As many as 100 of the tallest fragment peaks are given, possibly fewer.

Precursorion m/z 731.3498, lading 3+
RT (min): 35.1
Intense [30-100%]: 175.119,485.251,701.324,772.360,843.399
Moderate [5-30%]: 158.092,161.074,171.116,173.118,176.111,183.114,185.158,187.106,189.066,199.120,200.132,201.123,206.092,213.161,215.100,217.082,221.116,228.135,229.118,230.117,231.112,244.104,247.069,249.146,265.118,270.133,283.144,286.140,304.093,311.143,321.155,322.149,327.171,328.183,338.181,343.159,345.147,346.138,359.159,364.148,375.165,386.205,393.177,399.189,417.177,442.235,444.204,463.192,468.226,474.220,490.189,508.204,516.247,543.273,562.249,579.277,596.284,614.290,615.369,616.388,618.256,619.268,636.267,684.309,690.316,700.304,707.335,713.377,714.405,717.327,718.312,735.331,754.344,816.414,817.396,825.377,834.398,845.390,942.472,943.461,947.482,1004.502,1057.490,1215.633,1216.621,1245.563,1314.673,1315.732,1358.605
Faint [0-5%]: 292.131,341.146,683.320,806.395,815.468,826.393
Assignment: AGYTDQVVIGMDVAASEFYR
How sure: firm, 99%
Formula: C97H146N24O32S | Theoretical neutral mass: 2191.0256 Da | Mass error: +0.9 ppm | Bond coverage: 17 of 19 | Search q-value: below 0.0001 | From protein: Alpha-enolase (Eno1, P17182) | Location: 234-253 | Species: Mus musculus | Neutral mass: 2191.028 Da | Order not shown by the fragments: A1-Y3
Fragment matches: y1-17 at 158.09, y1 at 175.12, internal VI at 213.16, internal TD at 217.08, internal QV at 228.14, internal YT at 265.12, internal DVA at 286.14, b3 at 292.13, y2-17 at 321.16, y2 at 338.18, internal DQV at 343.16, internal SEF-18 at 346.14, internal SEF at 364.15, b4-18 at 375.17, b4 at 393.18, internal IGMD at 417.18, y3-17 at 468.23, y3 at 485.25, b5-18 at 490.19, b5 at 508.20, y4-18 at 596.28, y4 at 614.29, b6-18 at 618.26, b6 at 636.27, y5-18 at 683.32, y5 at 701.32, a7 at 707.34, b7-18 at 717.33, b7-17 at 718.31, b7 at 735.33, y6-18 at 754.34, y6 at 772.36, y7-18 at 825.38, b8 at 834.40, y7 at 843.40, y8 at 942.47, b9 at 947.48, b10 at 1004.50, y9 at 1057.49, y11 at 1245.56

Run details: The sample material stems from Mus musculus. The study asks how diabetes changes the retinal proteome and O-glycoproteome in mice. Retinas from streptozotocin-induced diabetic and vehicle-treated control mice were taken 12 weeks after injection and analysed by global GeLC-MS/MS proteomics, with a separate O-glycan enriched workflow. Conditions of this sample: strain: C57BL/6J; material: retina; extract: global proteome (no glycan enrichment). Protein digestion was performed with trypsin. Instrument = LTQ Orbitrap Velos.